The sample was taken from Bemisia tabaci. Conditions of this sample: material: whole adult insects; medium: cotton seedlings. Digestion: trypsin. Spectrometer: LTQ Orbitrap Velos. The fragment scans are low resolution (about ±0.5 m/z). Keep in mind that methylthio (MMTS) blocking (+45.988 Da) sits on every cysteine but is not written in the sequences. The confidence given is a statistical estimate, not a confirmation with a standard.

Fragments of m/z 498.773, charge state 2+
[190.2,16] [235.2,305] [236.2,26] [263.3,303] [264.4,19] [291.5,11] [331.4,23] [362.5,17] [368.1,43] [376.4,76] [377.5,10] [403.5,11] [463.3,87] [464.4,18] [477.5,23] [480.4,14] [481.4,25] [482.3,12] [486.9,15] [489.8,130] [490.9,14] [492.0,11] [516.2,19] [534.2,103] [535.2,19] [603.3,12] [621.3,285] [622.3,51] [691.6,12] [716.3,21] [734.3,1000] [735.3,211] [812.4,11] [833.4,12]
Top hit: YVISATASGK
Estimated confidence: almost certain
Could also be: none close
Modified residues: none | Molecular formula: C44H73N11O15 | Intensity explained: 89% | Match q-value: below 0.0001 | Source protein: H15 domain-containing protein (BEMITA_LOCUS108, A0AAI8UUU3) | Organism: Bemisia tabaci | Measured neutral mass: 995.531 Da
Peak identities:
ion	m/z
y8	734.3
a2	235.2
b2	263.3
y7	621.3
y8 isotope	735.3
prec-18^2+	489.8
y6 or b5	534.2
b4 or y5	463.3
b3	376.4
y7 isotope	622.3
y8^2+	368.1
y8-18	716.3
b3 isotope	377.5